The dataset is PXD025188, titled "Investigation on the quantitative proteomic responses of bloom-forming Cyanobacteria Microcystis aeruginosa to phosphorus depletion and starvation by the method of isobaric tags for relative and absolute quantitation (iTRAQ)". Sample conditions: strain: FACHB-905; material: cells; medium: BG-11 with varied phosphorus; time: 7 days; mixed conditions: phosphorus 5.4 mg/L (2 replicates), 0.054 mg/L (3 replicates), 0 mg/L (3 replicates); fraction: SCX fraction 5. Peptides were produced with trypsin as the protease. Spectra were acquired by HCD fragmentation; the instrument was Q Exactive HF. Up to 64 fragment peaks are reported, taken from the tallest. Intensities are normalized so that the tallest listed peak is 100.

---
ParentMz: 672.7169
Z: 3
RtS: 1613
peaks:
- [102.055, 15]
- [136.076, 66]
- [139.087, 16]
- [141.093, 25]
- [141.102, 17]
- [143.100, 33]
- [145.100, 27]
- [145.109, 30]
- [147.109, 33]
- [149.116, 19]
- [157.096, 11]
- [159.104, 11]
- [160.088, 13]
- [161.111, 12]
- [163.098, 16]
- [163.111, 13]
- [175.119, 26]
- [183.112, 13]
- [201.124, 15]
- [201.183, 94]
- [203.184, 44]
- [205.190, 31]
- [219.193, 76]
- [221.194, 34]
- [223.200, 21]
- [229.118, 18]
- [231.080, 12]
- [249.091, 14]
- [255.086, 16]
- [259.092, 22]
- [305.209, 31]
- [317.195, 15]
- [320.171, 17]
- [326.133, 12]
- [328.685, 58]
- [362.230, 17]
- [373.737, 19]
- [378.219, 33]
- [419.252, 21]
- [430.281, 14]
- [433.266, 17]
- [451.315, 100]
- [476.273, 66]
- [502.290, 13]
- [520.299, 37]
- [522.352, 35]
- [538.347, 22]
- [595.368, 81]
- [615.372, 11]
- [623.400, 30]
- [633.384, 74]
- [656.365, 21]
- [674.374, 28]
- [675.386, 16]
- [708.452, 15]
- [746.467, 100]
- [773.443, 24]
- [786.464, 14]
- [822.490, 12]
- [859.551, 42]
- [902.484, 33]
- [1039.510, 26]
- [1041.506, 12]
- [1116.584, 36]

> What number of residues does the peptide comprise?
The peptide is 13 residues long.

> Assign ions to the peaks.
y1+ +K(itraq8) (451.315), y2+ +S (538.347), y3+ +G (595.368), y4+ +I (708.452), y5+ +N (822.490), b1+ +(itraq8)-N (419.252), b2+ +T (520.299), b3+ +L (633.384), b4+ +L (746.467), b5+ +I (859.551), b2-H2O+ (502.290), b3-H2O+ (615.372), intact tag (305.209)

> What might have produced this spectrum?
{"(itraq8)-NTLLIM(ox)TSNIGSK(itraq8)": "85%"}

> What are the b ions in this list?
b1, b2, b3, b4 and b5.

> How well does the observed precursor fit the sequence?
The calculated m/z equals 672.7255; accordingly, the error equals -12.8 ppm.

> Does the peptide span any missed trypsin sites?
No missed sites.

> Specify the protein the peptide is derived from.
ATP-dependent Clp protease ATPase subunit (MAE_59550, B0JJ69), residues 651 to 663; it is shared, with other genes numbering 1.